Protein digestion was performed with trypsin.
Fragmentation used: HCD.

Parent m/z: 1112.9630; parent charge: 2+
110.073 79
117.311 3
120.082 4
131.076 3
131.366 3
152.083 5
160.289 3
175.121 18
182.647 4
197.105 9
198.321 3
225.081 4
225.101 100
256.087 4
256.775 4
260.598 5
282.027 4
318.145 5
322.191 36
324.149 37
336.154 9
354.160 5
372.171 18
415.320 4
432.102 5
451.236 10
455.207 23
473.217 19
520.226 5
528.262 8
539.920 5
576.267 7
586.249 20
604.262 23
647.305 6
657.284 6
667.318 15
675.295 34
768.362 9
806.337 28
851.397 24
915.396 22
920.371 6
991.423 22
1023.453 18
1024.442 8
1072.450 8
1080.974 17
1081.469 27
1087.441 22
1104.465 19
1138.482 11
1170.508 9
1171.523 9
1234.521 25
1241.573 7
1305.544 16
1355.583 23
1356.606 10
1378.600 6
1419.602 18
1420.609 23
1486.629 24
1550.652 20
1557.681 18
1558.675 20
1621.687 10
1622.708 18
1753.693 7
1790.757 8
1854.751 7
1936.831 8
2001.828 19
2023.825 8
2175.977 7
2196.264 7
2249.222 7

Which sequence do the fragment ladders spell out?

Since the precursor at m/z 1112.9630 has charge 2+, its neutral mass is 2223.911 Da.

y series, read from the C-terminus, starting from water plus a proton (19.018):
y1 175.121: +156.103 = R
y2 322.191: +147.070 = F
y3 451.236: +129.045 = E
y5 667.318: +216.082 = tentatively D + T, or E + S, order unknown
y6 768.362: +101.044 = T
y7 915.396: +147.034 = M(+15.99)
y9 1087.441: +172.045 = tentatively D + G, order unknown
y10 1234.521: +147.080 = F
y11 1305.544: +71.023 = A
y12 1419.602: +114.058 = N
y13 1550.652: +131.050 = M
y14 1621.687: +71.035 = A
From the last y ion to the intact peptide (MH+): 603.23 = residues left unassigned

Here is the b series, read from the N-terminus and starting from a proton (1.007):
b2 225.101: +224.094 = tentatively H + S, order unknown
b3 372.171: +147.070 = F
b4 473.217: +101.046 = T
b5 604.262: +131.045 = M
b6 675.295: +71.033 = A
b7 806.337: +131.042 = M
b8 920.371: +114.034 = N
b9 991.423: +71.052 = A
b10 1138.482: +147.059 = F

These singly charged ions give only part of the sequence: (224.094 Da)FTMAMNAF(172.045 Da)M[Oxidation]T(216.082 Da)EFR.

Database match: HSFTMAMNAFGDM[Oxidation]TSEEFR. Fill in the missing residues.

The gap of 224.094 is HS, calculated 224.091.
The gap of 172.045 is GD, calculated 172.048.
The gap of 216.082 is SE, calculated 216.075.
The peptide's calculated mass is 2223.902 Da.

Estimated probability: 99%
What each peak is:
m/z 225.101: b2
m/z 110.073: imm H
m/z 322.191: y2
m/z 675.295: b6
m/z 806.337: b7
m/z 1081.469: parent-64^2 M+1
m/z 1234.521: y10
m/z 851.397: y7-64
m/z 604.262: b5
m/z 1420.609: y12 M+1
m/z 455.207: b4-18
m/z 1087.441: y9
m/z 991.423: b9
m/z 915.396: y7
m/z 1558.675: y14-64 M+1
m/z 1550.652: y13
m/z 586.249: b5-18
m/z 1104.465: parent-17^2
m/z 473.217: b4
m/z 1023.453: y9-64
m/z 1419.602: y12
m/z 372.171: b3
m/z 1557.681: y14-64
m/z 175.121: y1
m/z 1080.974: parent-64^2
m/z 1305.544: y11
m/z 667.318: y5
m/z 1138.482: b10
m/z 1621.687: y14
m/z 451.236: y3
m/z 768.362: y6
m/z 197.105: a2
m/z 1936.831: y17-64
m/z 576.267: a5
m/z 647.305: a6
m/z 920.371: b8
m/z 657.284: b6-18
m/z 354.160: b3-18
m/z 120.082: imm F